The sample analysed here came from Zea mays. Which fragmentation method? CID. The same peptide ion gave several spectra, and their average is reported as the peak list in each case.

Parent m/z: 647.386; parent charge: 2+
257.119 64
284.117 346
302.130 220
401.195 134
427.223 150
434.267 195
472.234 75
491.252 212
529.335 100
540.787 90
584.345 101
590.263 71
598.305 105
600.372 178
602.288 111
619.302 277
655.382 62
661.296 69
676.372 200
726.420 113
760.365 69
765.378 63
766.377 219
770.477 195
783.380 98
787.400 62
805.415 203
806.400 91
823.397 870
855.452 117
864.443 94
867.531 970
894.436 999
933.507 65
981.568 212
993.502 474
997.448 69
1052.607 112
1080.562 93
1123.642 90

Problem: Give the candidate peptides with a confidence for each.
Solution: AVAANPGLAAGLLR (prob. 0.99)

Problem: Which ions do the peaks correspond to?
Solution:
867.531 y9
981.568 y10
676.372 b8-H2O
770.477 y8
434.267 y9^2+
600.372 y6
427.223 b5
1052.607 y11
529.335 y5
1123.642 y12
257.119 internal AAN

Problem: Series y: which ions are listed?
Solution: y5, y6, y8, y9, y10, y11 and y12.

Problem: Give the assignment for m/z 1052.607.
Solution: m/z 1052.607 represents y11, namely the last 11 residues (ANPGLAAGLLR), charge 1+.